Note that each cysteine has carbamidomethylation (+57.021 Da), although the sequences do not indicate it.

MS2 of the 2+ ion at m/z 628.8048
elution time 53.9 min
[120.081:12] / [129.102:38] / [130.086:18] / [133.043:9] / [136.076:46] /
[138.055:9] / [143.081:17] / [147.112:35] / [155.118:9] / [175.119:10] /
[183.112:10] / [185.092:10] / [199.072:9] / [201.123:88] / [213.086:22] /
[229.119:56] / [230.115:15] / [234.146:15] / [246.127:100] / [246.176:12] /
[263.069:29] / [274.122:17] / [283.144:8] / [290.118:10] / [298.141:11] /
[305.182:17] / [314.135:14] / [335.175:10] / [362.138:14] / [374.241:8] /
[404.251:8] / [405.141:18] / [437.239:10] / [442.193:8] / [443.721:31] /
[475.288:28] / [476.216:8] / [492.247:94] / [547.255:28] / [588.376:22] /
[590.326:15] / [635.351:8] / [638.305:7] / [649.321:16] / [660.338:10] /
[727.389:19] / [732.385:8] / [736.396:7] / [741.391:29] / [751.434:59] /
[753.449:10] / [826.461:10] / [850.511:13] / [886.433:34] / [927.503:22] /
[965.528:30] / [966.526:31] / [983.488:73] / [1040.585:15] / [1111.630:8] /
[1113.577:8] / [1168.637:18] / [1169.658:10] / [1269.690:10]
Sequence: CLPPEIPDGMK
Conf.: 99%
Alternative assignments: none in contention
Chemical formula: C54H89N13O17S2
Theoretical neutral mass: 1255.5941 Da
Error: +0.8 ppm
Matched intensity: 37%
Species: Dicentrarchus labrax
Measured neutral mass: 1255.595 Da
Stretches of unproven order: C1-L2, P4-E5, P7-D8, G9-M10
Assignments:
147.112 → y1
335.175 → y3
547.255 → y5
660.338 → y6
886.433 → y8
443.721 → y8++
983.488 → y9
492.247 → y9++
274.122 → b2
129.102 → y1-H2O
130.086 → y1-NH3
133.043 → a1
246.127 → a2
437.239 → internal LPPE
649.321 → internal PPEIPD
Likely also present: VESSPDTGALTVHWVASK, 3+, precursor 628.65. Ions: b2 229.119, y2 234.146, y3 305.182, y4 404.251, y5 590.326, y6 727.389, y7 826.461, y8 927.503, y9 1040.585, y10 1111.630, y12 1269.690

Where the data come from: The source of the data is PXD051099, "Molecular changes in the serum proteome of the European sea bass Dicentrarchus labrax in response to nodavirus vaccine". Sample organism: Dicentrarchus labrax. Conditions of this sample: material: blood serum. The digesting enzyme was trypsin. Mass spectrometer used: Orbitrap Exploris 480.